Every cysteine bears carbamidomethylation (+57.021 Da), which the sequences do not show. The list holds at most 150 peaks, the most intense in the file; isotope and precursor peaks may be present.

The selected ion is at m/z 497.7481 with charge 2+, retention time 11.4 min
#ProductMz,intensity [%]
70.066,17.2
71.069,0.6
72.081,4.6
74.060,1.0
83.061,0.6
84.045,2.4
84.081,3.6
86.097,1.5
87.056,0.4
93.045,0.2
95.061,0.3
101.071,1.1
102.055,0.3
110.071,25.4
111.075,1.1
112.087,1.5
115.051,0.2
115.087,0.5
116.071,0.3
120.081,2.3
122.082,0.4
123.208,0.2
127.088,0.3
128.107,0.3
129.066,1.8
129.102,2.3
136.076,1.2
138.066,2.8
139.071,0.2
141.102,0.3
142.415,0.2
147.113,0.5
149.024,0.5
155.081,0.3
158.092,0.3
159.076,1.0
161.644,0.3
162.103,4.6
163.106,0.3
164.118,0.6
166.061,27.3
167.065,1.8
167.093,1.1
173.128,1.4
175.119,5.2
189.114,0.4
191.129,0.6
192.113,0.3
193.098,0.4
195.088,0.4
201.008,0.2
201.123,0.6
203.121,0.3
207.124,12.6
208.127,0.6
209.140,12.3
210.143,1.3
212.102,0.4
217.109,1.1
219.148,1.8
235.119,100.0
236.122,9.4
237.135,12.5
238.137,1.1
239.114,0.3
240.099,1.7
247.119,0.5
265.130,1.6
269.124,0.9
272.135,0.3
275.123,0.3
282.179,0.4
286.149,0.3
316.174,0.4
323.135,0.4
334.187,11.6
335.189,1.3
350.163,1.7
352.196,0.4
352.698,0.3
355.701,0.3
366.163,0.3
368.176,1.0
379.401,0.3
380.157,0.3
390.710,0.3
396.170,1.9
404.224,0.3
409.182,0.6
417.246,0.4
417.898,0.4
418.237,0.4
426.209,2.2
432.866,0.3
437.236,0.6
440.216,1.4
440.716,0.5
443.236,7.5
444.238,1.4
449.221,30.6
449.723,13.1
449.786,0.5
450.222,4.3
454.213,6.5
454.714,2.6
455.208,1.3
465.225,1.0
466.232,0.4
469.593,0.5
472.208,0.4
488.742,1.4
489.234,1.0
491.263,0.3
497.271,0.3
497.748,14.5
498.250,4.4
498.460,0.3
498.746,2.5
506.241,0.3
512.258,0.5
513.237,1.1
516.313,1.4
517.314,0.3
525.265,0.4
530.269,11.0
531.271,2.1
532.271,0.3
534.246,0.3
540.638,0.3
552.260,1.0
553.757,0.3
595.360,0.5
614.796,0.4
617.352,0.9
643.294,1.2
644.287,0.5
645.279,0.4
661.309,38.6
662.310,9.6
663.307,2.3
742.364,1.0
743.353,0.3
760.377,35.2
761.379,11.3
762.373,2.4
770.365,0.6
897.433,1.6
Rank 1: PHVMSPGNR, 99%
Molecular formula: C41H67N15O12S
Error: +0.2 ppm
Backbone bonds with an ion: 6 of 8
From protein: Atrophin-1 (ATN1, P54259)
Residues: 892-900
Measured neutral mass: 993.482 Da
Order not fixed by the main ion series: P6-N8
Marked peaks:
- 235.119: b2
- 661.309: y6
- 760.377: y7
- 449.221: y8++
- 110.071: immonium H
- 70.066: immonium P
- 497.748: precursor++
- 449.723: y8++ 13C
- 207.124: a2
- 237.135: internal HV
- 209.140: internal HV-CO
- 334.187: b3
- 761.379: y7 13C
- 530.269: y5
- 662.310: y6 13C
- 236.122: b2 13C
- 443.236: y4
- 175.119: y1
- 72.081: immonium V
- 498.250: precursor++ 13C
- 450.222: y8++ 13C2
- 426.209: y4-NH3
- 531.271: y5 13C
- 897.433: y8
- 112.087: immonium R-NH3
- 440.216: y8-H2O++
- 444.238: y4 13C
- 488.742: precursor-H2O++
- 210.143: internal HV-CO 13C
- 455.208: internal HVMS
- 335.189: b3 13C
- 643.294: y6-H2O
- 217.109: b2-H2O
- 513.237: y5-NH3
- 238.137: internal HV 13C
- 111.075: immonium H 13C
- 465.225: b4
- 742.364: y7-H2O
- 368.176: internal HVM
- 489.234: precursor-NH3++
- 552.260: b5
- 269.124: internal PGN
- 71.069: immonium P 13C
- 208.127: a2 13C
- 437.236: a4
- 644.287: y6-NH3
- 512.258: y5-H2O
- 440.716: y8-H2O++ 13C
- 87.056: immonium N
- 316.174: b3-H2O
- 466.232: b4 13C
- 534.246: b5-H2O
- 743.353: y7-NH3
- 532.271: y5 13C2
- 127.088: internal PG-CO
- 155.081: internal PG
- 158.092: y1-NH3
- 272.135: y2-NH3

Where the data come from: Sample: Homo sapiens. The peptides result from digestion with trypsin. MS2 fragmentation method: HCD.